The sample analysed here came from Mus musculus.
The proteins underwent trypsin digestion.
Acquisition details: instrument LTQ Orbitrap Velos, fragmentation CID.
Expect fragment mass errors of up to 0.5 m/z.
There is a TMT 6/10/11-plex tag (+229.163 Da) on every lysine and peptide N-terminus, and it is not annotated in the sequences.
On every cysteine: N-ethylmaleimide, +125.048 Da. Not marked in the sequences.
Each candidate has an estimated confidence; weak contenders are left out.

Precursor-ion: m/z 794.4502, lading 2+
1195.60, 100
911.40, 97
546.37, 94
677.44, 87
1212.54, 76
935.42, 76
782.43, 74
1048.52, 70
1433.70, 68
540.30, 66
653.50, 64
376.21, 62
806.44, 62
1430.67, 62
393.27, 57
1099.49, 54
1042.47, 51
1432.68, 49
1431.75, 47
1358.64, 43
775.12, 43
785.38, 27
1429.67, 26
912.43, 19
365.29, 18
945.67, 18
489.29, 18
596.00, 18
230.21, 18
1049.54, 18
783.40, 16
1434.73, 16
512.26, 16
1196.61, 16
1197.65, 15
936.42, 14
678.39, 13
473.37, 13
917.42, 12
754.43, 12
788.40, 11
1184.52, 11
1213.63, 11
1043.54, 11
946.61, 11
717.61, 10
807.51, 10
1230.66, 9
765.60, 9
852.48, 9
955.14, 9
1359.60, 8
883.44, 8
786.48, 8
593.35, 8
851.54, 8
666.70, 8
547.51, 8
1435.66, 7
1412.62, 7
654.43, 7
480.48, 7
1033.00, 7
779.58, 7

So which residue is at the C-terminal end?
It is lysine (K).

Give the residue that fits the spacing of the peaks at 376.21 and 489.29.
The match is leucine or isoleucine (L/I): gap 113.08, residue mass 113.08.

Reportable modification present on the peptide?
No modifications to list.

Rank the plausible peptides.
- YFLEEMGIK, probability 99%

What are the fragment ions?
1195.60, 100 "y8+"
911.40, 97 "b5+"
546.37, 94 "y3+"
677.44, 87 "y4+"
1212.54, 76 "b8+"
935.42, 76 "y6+"
782.43, 74 "b4+"
1048.52, 70 "y7+"
1433.70, 68 "none"
540.30, 66 "b2+"
653.50, 64 "b3+"
376.21, 62 "y1+"
806.44, 62 "y5+"
1430.67, 62 "none"
393.27, 57 "b1+"
1099.49, 54 "b7+"
1042.47, 51 "b6+"
1432.68, 49 "none"
1431.75, 47 "none"
1358.64, 43 "none"
775.12, 43 "none"
785.38, 27 "precursor-H2O++"
1429.67, 26 "none"
912.43, 19 "b5+ iso1"
365.29, 18 "a1+"
945.67, 18 "none"
489.29, 18 "y2+"
596.00, 18 "none"
230.21, 18 "none"
1049.54, 18 "y7+ iso1"
783.40, 16 "b4+ iso1"
1434.73, 16 "none"
512.26, 16 "a2+"
1196.61, 16 "y8+ iso1"
1197.65, 15 "none"
936.42, 14 "y6+ iso1"
678.39, 13 "y4+ iso1"
473.37, 13 "none"
917.42, 12 "y6-H2O+"
754.43, 12 "a4+"
788.40, 11 "y5-H2O+"
1184.52, 11 "none"
1213.63, 11 "b8+ iso1"
1043.54, 11 "b6+ iso1"
946.61, 11 "none"
717.61, 10 "none"
807.51, 10 "y5+ iso1"
1230.66, 9 "none"
765.60, 9 "none"
852.48, 9 "none"
955.14, 9 "none"
1359.60, 8 "none"
883.44, 8 "a5+"
786.48, 8 "none"
593.35, 8 "none"
851.54, 8 "none"
666.70, 8 "none"
547.51, 8 "y3+ iso1"
1435.66, 7 "none"
1412.62, 7 "none"
654.43, 7 "b3+ iso1"
480.48, 7 "none"
1033.00, 7 "none"
779.58, 7 "none"

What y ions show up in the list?
y1, y2, y3, y4, y5, y6, y7 and y8.

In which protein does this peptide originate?
Vascular cell adhesion protein 1 (Vcam1, P29533), residues 451 to 459.

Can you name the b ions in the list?
b1, b2, b3, b4, b5, b6, b7 and b8.

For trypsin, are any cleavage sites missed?
No, none.